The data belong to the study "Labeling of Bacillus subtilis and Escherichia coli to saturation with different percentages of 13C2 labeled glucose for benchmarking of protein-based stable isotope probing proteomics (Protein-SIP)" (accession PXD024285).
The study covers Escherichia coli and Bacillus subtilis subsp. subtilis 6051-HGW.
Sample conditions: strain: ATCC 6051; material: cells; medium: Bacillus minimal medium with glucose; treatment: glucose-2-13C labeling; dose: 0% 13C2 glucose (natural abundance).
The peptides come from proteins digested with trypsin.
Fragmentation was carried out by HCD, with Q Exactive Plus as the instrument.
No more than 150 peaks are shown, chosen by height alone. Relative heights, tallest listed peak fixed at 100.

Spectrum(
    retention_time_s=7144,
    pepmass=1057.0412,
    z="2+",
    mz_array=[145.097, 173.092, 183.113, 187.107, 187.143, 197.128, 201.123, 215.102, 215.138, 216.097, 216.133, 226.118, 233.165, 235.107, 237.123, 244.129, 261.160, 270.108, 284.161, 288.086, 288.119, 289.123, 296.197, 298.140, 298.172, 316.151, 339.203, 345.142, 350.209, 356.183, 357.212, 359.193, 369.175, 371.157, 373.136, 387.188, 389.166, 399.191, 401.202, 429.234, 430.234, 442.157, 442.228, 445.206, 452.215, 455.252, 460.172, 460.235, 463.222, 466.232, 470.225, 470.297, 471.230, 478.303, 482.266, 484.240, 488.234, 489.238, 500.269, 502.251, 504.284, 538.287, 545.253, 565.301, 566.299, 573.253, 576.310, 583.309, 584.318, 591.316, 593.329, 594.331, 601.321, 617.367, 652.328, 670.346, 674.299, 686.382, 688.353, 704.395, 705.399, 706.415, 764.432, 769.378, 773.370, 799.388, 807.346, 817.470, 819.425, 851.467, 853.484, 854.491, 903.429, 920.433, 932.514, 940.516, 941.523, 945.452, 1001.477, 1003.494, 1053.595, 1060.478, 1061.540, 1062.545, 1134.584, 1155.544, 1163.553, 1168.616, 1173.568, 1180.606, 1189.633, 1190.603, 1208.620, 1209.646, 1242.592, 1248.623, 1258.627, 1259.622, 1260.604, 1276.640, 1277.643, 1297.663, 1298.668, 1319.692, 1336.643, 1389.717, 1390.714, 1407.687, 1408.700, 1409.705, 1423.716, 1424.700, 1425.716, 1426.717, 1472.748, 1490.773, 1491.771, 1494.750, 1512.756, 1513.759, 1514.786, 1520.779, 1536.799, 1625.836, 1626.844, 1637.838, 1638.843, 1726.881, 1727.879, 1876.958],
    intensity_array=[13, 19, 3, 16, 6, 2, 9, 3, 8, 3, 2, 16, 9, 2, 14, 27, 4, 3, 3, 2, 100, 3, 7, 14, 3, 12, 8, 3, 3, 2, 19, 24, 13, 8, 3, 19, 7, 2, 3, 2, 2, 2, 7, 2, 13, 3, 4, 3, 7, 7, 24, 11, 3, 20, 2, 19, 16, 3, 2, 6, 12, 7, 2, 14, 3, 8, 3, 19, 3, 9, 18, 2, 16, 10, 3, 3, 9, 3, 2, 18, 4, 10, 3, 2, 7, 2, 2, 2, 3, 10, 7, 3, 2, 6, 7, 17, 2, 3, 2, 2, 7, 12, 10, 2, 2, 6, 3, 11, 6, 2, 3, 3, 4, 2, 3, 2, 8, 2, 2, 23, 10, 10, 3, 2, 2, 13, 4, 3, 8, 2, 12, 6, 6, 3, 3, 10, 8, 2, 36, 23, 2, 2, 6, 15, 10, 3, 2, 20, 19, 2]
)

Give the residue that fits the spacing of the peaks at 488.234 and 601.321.
Gap of 113.087 observed, consistent with residue mass 113.084 for leucine or isoleucine (L/I).

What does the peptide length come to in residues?
The peptide has 19 residues.

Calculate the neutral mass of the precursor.
Mass (neutral) 2112.068 Da, computed as (m/z − 1.00728) × 2.

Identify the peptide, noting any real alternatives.
TADVTLSQEDISFIDKLFA, probability 99%

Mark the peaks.
b3 = 288.12; y13 = 1512.76; internal DK = 244.13; b5-18 = 470.23; a4 = 359.19; y13 isotope = 1513.76; y4 = 478.30; y15 = 1726.88; y15 isotope = 1727.88; internal IDK = 357.21; b6-18 = 583.31; b2 = 173.09; b4 = 387.19; y5 = 593.33; y8 = 940.52; b6 = 601.32; internal DV-28 = 187.11; b5 = 488.23; y14 = 1625.84; internal DVT-18 = 298.14; y2 = 237.12; a2 = 145.10; b4-18 = 369.18; internal FIDK = 504.28; internal DVT = 316.15; b10 = 1060.48; y10 = 1168.62; internal IDKL = 470.30; y11 = 1297.66; y14 isotope = 1626.84; y6 = 706.42; internal VT = 201.12; internal FI-28 = 233.17; internal TL = 215.14; y12-17 = 1408.70; internal DISF = 463.22; y9 = 1053.60; y7 = 853.48; y12 = 1425.72; internal TL-28 = 187.14; b11 = 1173.57; b11-18 = 1155.54; internal FI = 261.16; b3-18 = 270.11; b7-18 = 670.35; b5-18 isotope = 471.23; internal DV = 215.10; y12 isotope = 1426.72; y5-17 = 576.31; b9 = 945.45; internal SQ = 216.10; y7 isotope = 854.49; internal QED = 373.14; b3 isotope = 289.12; y11 isotope = 1298.67; internal VT-18 = 183.11; b5 isotope = 489.24; b6-18 isotope = 584.32; y3 = 350.21; internal SQE = 345.14; b12-18 = 1242.59; b17 = 1876.96; internal DVTL = 429.23; b12 = 1260.60; internal TL-18 = 197.13; y12-17 isotope = 1409.71; b7 = 688.35; y5 isotope = 594.33; y8 isotope = 941.52; b8-17 = 799.39; internal SF = 235.11; y13-18 = 1494.75; b18-18(2+) = 1003.49; internal DK-28 = 216.13

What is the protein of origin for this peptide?
Aldo-keto reductase IolS (iolS, P46336, Bacillus subtilis), residues 292 to 310.

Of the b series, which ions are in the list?
b2, b3, b4, b5, b6, b7, b9, b10, b11, b12 and b17.